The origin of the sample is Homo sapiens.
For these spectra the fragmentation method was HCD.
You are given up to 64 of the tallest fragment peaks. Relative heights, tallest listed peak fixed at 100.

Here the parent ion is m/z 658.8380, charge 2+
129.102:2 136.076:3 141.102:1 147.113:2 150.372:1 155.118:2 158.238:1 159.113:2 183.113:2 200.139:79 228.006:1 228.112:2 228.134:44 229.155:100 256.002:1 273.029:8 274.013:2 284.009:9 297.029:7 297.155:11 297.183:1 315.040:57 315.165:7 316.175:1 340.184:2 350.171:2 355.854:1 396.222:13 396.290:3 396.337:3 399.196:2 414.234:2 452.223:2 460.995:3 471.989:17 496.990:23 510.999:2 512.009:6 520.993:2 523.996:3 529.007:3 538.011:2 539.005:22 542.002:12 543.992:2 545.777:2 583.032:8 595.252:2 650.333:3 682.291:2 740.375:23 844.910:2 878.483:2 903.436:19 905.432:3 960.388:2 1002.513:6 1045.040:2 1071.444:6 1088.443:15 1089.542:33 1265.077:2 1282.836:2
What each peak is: 147.113 [y1 +K], 399.196 [y3 +HD], 740.375 [y6 +PML], 903.436 [y7 +Y], 452.223 [y7^2+], 1002.513 [y8 +V], 1089.542 [y9 +S], 228.134 [b2 +NI], 315.165 [b3 +S], 414.234 [b4 +V], 129.102 [y1-H2O], 297.155 [b3-H2O], 396.222 [b4-H2O], 200.139 [a2], 350.171 [internal SVY], 136.076 [imm(Y)]
Best match: NISVYPMLHDK (very strong)
Modifications: none
Molecular formula: C59H93N15O17S
Calculated monoisotopic mass: 1315.6595 Da
Precursor mass error: +1.5 ppm
Bonds covered: 6 of 10
Source protein: Interleukin-31 receptor subunit alpha (IL31RA, Q8NI17)